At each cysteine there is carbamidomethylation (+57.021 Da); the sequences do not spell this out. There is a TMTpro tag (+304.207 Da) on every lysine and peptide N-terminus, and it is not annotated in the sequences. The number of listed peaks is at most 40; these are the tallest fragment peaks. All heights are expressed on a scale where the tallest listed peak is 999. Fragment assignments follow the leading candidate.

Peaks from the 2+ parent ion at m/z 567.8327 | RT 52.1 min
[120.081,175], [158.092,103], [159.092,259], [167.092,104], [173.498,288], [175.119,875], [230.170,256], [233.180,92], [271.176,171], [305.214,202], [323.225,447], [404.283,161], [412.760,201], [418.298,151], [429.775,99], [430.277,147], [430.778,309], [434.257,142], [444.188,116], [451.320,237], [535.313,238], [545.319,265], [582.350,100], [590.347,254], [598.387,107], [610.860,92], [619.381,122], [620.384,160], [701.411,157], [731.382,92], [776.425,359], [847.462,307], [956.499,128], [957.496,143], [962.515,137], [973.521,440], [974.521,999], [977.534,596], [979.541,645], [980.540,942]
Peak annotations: [(175.12, "y1 +R"), (545.32, "y4 +WAI"), (731.38, "y6 +GE"), (404.28, "b1 +V"), (590.35, "b3 +GE"), (776.43, "b4 +W"), (847.46, "b5 +A"), (158.09, "y1-NH3"), (271.18, "y2-NH3"), (444.19, "int GEWA"), (159.09, "Imm-W"), (305.21, "whole tag")]
Top candidate: VGEWAIR
P(correct): 95%
Modified residues: only the fixed ones
Formula: C46[13C]7H84N12[15N]2O13
Theoretical neutral mass: 1133.6518 Da
Precursor error: -0.8 ppm
Explained intensity: 29%
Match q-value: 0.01
Source protein: P-type phospholipid transporter (Abca1, A0A8I5ZLK5)
Protein's organism: Rattus norvegicus
Observed mass: 1133.651 Da

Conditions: Sample source (organism): Rattus norvegicus. Conditions of this sample: material: whole brain. Proteins were cut into peptides with trypsin. The measurements used Orbitrap Fusion as the mass spectrometer and HCD for fragmentation.